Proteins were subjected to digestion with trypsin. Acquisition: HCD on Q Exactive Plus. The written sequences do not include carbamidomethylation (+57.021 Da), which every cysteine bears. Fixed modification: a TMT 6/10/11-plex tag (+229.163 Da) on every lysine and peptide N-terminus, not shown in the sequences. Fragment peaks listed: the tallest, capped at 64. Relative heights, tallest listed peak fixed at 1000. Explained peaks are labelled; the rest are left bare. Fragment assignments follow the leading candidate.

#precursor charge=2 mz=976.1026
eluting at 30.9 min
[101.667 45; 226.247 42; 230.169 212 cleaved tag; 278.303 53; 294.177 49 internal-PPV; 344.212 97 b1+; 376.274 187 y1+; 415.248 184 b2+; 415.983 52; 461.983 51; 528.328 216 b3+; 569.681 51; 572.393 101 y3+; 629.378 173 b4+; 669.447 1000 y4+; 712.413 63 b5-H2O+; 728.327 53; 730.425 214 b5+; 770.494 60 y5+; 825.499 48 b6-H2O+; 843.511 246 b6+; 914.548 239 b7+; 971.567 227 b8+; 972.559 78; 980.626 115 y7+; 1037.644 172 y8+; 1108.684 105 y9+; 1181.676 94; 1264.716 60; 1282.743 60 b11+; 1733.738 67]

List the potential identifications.
  NALTTLAGPLTPPVK, probability 0.99

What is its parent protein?
Negative elongation factor complex member A (NELFA, A0A8V0Z4C5), residues 191 to 205; it is shared, with other genes numbering 1.